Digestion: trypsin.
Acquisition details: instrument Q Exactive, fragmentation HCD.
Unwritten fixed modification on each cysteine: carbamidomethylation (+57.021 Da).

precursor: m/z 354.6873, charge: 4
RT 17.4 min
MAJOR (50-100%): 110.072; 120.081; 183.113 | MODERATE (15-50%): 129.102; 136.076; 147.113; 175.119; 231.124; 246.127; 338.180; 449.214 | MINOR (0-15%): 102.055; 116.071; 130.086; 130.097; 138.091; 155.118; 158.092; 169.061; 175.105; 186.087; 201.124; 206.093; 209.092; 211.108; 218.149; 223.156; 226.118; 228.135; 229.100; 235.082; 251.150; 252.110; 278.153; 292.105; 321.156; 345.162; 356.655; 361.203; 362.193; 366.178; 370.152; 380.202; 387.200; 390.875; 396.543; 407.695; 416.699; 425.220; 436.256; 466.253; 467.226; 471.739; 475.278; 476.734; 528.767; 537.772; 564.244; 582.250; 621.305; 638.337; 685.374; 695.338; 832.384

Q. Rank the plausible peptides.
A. EVLNKHIDEYR
Estimated confidence: 0.99
Other contenders: none

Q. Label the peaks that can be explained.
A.
| m/z | ion |
|---|---|
| 175.119 | y1 |
| 338.180 | y2 |
| 467.226 | y3 |
| 582.250 | y4 |
| 695.338 | y5 |
| 832.384 | y6 |
| 416.699 | y6(2+) |
| 537.772 | y8(2+) |
| 396.543 | y9(3+) |
| 361.203 | b6(2+) |
| 621.305 | b10(2+) |
| 158.092 | y1-NH3 |
| 321.156 | y2-NH3 |
| 449.214 | y3-H2O |
| 564.244 | y4-H2O |
| 407.695 | y6-H2O(2+) |
| 471.739 | y7-H2O(2+) |
| 528.767 | y8-H2O(2+) |
| 211.108 | b2-H2O |
| 466.253 | b8-H2O(2+) |
| 102.055 | a1 |
| 201.124 | a2 |
| 223.156 | internal-HI-CO |
| 228.135 | internal-LN |
| 251.150 | internal-HI |
| 366.178 | internal-HID |
| 380.202 | internal-NKH |
| 110.072 | immonium H |
| 136.076 | immonium Y |

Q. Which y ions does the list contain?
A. y1, y2, y3, y4, y5, y6, y8 and y9.

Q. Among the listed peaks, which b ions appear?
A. b6 and b10.